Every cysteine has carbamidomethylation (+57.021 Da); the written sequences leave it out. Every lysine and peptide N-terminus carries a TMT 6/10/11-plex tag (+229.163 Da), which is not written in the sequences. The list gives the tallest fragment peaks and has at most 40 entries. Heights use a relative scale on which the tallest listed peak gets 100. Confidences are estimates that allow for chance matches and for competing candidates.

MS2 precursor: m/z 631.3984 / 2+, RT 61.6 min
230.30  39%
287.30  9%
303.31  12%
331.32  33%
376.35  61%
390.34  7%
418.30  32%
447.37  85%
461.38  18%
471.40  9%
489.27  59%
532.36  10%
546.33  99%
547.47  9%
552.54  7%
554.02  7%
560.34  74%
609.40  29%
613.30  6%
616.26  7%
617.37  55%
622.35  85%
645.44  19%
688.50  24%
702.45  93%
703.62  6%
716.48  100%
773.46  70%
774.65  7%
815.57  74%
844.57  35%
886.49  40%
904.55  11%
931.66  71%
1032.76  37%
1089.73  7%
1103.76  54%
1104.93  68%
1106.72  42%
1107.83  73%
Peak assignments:
  376.35 y1
  447.37 y2
  546.33 y3
  645.44 y4
  702.45 y5
  773.46 y6
  844.57 y7
  931.66 y8
  331.32 b1
  418.30 b2
  489.27 b3
  560.34 b4
  617.37 b5
  716.48 b6
  815.57 b7
  886.49 b8
  471.40 b3-H2O
  303.31 a1
  390.34 a2
  461.38 a3
  532.36 a4
  688.50 a6
  622.35 p-H2O++
  547.47 y3 iso1
  703.62 y5 iso1
  774.65 y6 iso1
Ranked matches: {"TSAAGVVAK": 0.99}
Mods: only the fixed ones | Formula: C50[13C]8H102N12[15N]2O16 | Calculated monoisotopic mass: 1260.7807 Da | Backbone bonds with an ion: 8 of 8 | Peptide ends: one end was not made by the enzyme | Order not fixed by the main ion series: none

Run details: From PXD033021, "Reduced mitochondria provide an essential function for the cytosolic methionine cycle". Organism: Paratrimastix pyriformis. Experimental condition: material: cells; tmt channels: differential centrifugation subcellular fractions (LOPIT). Proteins were digested with trypsin. Note that the data were acquired on Orbitrap Fusion with CID fragmentation. Low-resolution MS/MS; allow 0.5 m/z on fragment masses.